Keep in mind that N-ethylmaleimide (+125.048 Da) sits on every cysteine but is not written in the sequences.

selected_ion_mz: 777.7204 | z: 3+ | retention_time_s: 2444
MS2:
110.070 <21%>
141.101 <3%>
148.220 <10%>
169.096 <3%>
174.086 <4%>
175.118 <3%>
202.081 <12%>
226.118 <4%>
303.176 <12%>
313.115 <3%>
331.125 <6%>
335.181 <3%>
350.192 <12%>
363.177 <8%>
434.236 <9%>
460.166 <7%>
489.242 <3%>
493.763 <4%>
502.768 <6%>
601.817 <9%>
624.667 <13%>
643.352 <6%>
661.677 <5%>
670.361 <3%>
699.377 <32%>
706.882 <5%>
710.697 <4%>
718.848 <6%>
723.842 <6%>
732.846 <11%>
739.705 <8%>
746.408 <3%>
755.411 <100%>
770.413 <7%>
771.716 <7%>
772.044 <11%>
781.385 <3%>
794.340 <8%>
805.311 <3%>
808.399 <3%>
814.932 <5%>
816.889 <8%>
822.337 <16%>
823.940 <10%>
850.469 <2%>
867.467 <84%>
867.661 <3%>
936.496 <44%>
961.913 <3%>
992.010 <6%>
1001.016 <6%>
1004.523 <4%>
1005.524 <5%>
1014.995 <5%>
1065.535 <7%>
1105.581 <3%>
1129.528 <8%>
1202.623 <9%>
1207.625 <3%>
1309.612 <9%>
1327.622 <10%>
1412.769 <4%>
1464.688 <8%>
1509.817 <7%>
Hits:
1. NSEEPQHPPLPTHPAPLGEQR: 99%
Theoretical neutral mass: 2330.1404 Da
Share of listed intensity explained: 91%
Cleavages seen: 16 of 20
Protein: BY PROTMAP: gi|472582264|gb|EMS19960.1| SH3 domain protein [Rhodosporidium toruloides NP11] gi|647399630|emb|CDR44528.1| RHTO0S09e05622g1_1 [Rhodosporidium toruloides] (FGENESH: predicted gene_11.112, A0A0K3CMR4)
Order not fixed by the main ion series: P5-Q6, P9-L10, P16-L17, G18-E19
Peak annotations: 175.118 is y1 | 303.176 is y2 | 489.242 is y4 | 699.377 is y6 | 350.192 is y6^2+ | 770.413 is y7 | 867.467 is y8 | 434.236 is y8^2+ | 1004.523 is y9 | 502.768 is y9^2+ | 1105.581 is y10 | 1202.623 is y11 | 601.817 is y11^2+ | 1412.769 is y13 | 706.882 is y13^2+ | 1509.817 is y14 | 755.411 is y14^2+ | 823.940 is y15^2+ | 936.496 is y17^2+ | 1001.016 is y18^2+ | 1065.535 is y19^2+ | 710.697 is y19^3+ | 739.705 is y20^3+ | 202.081 is b2 | 331.125 is b3 | 460.166 is b4 | 822.337 is b7 | 1129.528 is b10 | 1327.622 is b12 | 1464.688 is b13 | 732.846 is b13^2+ | 816.889 is b15^2+ | 1014.995 is b19^2+ | 493.763 is y9-H2O^2+ | 746.408 is y14-H2O^2+ | 814.932 is y15-H2O^2+ | 992.010 is y18-H2O^2+ | 313.115 is b3-H2O | 805.311 is b7-NH3 | 1309.612 is b12-H2O | 723.842 is b13-H2O^2+ | 174.086 is a2 | 794.340 is a7 | 771.716 is precursor-H2O^3+ | 772.044 is precursor-NH3^3+ | 141.101 is PA-CO internal | 169.096 is PA internal | 226.118 is PQ internal | 363.177 is PQH internal | 643.352 is PPLPTH internal | 670.361 is PQHPPL internal | 110.070 is immonium H

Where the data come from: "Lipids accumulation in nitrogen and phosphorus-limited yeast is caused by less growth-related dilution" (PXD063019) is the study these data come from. Species listed for the study: Yarrowia lipolytica and Rhodotorula toruloides. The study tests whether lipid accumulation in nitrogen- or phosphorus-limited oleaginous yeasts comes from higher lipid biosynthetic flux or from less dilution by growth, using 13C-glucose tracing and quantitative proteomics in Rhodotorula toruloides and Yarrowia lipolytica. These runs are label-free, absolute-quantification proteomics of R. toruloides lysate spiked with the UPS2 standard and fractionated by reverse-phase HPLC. Recorded for this sample: strain: IFO0880; material: cells; method: label-free data-dependent acquisition, Orbitrap Fusion Lumos. Peptides were produced with trypsin as the protease. The fragments were produced by HCD.